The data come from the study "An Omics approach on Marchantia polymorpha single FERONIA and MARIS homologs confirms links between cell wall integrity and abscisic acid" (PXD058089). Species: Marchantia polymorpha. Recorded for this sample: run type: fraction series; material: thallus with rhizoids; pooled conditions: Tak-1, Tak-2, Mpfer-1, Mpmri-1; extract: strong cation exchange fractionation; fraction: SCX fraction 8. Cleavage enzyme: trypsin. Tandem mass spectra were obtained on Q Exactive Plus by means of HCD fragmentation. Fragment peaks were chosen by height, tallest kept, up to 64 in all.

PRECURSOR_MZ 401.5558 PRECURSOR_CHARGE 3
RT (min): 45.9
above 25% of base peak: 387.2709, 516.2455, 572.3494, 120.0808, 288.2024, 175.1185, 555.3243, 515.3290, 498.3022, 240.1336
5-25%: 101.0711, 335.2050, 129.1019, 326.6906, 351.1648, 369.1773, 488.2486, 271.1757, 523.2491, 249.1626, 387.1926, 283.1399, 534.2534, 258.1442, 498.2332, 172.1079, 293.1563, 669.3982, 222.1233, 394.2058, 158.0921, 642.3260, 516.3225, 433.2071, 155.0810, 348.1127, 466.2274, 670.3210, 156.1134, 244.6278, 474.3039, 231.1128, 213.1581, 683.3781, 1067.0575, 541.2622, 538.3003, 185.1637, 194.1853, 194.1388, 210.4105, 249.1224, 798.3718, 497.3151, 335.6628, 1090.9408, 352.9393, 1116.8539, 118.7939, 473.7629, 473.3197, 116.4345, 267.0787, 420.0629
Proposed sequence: EKEFPGQVLR
Confidence: near certain, 99%
PTMs: none
Formula: C54H87N15O16
Theoretical neutral mass: 1201.6455 Da
Precursor error: +0.0 ppm
Bonds covered: 7 of 9
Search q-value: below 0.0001
Order taken from the database: E1-K2, E3-F4
Annotated peaks: 101.0711 [imm. Q], 120.0808 [imm. F], 155.0810 [int PG], 158.0921 [y1-NH3], 175.1185 [y1], 185.1637 [int VL-CO], 194.1388 [y3++], 213.1581 [int VL], 240.1336 [b2-H2O], 258.1442 [b2], 271.1757 [y2-NH3], 283.1399 [int PGQ], 288.2024 [y2], 326.6906 [y6-NH3++], 335.2050 [y6++], 335.6628 [b6-H2O++], 369.1773 [b3-H2O], 387.2709 [y3], 497.3151 [y4-H2O], 498.3022 [y4-NH3], 515.3290 [y4], 516.2455 [b4-H2O], 534.2534 [b4], 555.3243 [y5-NH3], 572.3494 [y5], 669.3982 [y6], 670.3210 [b6-H2O], 798.3718 [b7-H2O]